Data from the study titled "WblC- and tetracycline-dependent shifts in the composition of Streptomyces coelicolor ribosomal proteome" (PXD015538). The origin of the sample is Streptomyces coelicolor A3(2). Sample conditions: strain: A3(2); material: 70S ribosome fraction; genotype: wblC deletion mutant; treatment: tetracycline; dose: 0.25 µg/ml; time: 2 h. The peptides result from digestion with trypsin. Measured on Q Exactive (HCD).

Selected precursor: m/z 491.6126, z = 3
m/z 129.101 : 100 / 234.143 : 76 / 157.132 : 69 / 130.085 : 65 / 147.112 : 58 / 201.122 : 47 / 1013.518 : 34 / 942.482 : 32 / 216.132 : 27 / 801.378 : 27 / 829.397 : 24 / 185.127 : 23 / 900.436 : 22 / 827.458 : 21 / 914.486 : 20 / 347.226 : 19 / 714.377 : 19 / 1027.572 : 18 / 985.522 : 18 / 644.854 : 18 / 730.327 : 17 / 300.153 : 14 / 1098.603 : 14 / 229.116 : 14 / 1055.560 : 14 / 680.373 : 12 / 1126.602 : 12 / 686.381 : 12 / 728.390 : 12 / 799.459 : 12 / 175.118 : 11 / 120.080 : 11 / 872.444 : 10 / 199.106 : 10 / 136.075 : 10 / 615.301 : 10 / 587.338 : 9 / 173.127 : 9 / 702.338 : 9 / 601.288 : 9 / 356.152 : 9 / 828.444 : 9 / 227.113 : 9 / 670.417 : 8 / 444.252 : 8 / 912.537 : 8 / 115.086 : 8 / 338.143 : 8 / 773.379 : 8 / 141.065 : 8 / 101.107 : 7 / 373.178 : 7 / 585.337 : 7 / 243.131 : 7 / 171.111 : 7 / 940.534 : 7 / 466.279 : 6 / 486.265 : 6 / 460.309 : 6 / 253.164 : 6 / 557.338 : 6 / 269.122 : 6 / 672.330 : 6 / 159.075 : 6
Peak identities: 129.101 y1-H2O, 234.143 y2, 157.132 a2, 130.085 y1-NH3, 147.112 y1, 201.122 internal LS, 1013.518 b9, 216.132 y2-H2O, 185.127 b2, 347.226 y3, 985.522 a9, 644.854 y11^2+, 300.153 b3, 1098.603 a10, 229.116 internal DL, 680.373 y12^2+, 1126.602 b10, 587.338 y10^2+, 173.127 internal LS-CO, 101.107 immonium K, 373.178 internal ESR, 243.131 internal LE, 466.279 y8^2+, 486.265 internal LESR, 460.309 y4
Candidate peptides:
  LADLESREVLLSK (99%)
Modified residues: none; Molecular formula: C64H113N17O22; Intensity explained: 59%; Bond coverage: 8 of 12; Source protein: Large ribosomal subunit protein uL10 (rplJ, P41103); Protein positions: 123-135; Protein's organism: Streptomyces coelicolor; Neutral mass: 1471.816 Da; Order taken from the database: L4-E5, S6-V9